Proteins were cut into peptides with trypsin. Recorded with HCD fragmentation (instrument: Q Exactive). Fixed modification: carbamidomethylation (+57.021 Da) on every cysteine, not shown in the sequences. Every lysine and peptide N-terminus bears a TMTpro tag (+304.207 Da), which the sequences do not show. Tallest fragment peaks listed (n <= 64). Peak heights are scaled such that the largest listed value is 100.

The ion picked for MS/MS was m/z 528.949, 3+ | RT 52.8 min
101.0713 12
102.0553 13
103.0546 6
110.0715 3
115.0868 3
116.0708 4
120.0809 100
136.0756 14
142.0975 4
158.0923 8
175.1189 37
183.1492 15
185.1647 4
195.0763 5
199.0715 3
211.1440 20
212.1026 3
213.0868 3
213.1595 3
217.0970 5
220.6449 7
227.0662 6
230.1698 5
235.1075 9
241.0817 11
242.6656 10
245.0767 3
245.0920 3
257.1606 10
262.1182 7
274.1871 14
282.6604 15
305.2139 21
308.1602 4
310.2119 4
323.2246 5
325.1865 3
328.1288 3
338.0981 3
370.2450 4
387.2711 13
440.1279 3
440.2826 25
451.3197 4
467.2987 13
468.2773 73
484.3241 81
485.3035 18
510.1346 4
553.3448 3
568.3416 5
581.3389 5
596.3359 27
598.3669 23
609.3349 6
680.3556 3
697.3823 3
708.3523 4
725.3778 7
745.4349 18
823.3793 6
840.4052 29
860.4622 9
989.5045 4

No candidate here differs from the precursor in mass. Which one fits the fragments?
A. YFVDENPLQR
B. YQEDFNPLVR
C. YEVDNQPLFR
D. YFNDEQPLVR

Pick B, YQEDFNPLVR.

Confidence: confident, 99%
Fragment ions:
101.0713,imm Q
102.0553,imm E
120.0809,imm F
136.0756,imm Y
158.0923,y1-NH3
175.1189,y1
183.1492,PL-CO internal
185.1647,LV-CO internal
211.1440,PL internal
212.1026,NP internal
213.1595,LV internal
227.0662,ED-H2O internal
242.6656,y4 2+
245.0767,ED internal
257.1606,y2-NH3
262.1182,FN internal
274.1871,y2
305.2139,whole tag
310.2119,PLV internal
325.1865,NPL internal
370.2450,y3-NH3
387.2711,y3
440.2826,a1
467.2987,y4-NH3
468.2773,b1
484.3241,y4
568.3416,a2
581.3389,y5-NH3
596.3359,b2
598.3669,y5
697.3823,a3
708.3523,b3-NH3
725.3778,b3
745.4349,y6
823.3793,b4-NH3
840.4052,b4
860.4622,y7
989.5045,y8